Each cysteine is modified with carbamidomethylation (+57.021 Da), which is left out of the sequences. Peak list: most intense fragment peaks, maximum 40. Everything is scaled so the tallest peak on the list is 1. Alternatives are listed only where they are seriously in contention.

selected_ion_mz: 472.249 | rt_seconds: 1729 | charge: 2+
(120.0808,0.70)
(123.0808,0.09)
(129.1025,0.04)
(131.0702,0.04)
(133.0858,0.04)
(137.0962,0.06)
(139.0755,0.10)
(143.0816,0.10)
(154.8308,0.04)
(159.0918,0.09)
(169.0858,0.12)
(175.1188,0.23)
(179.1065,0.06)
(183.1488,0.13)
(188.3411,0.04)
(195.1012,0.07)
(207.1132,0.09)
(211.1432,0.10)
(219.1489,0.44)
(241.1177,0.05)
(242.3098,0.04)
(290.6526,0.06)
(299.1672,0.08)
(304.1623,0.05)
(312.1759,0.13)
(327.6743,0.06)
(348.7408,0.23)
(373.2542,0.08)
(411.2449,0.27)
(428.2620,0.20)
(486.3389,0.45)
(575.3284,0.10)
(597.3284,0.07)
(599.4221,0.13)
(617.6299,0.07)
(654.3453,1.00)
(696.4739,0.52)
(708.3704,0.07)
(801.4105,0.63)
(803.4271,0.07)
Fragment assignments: 175.1188 y1 +R, 312.1759 y2 +H, 411.2449 y3 +V, 597.3284 y4 +W, 299.1672 y4++, 654.3453 y5 +G, 327.6743 y5++, 801.4105 y6 +F, 143.0816 b1 +[Carbamyl]-V, 290.6526 y4-NH3++, 120.0808 F immonium, 159.0918 W immonium
ID: [Carbamyl]-VFGWVHR
Confidence: near certain
Alternative assignments: none
Modified residues: carbamylation on the N-terminus; Monoisotopic mass: 942.4824 Da; Share of listed intensity explained: 49%; Source protein: Asparagine--tRNA ligase, cytoplasmic (NARS1, O43776); Protein positions: 130-136; Organism: Homo sapiens; Observed mass: 942.483 Da; Order taken from the database: none

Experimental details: Material from Homo sapiens was analysed. Sample details: run type: fraction series; strain: HEK293; material: cells; fraction: 19. enzyme=trypsin. Fragmentation | HCD.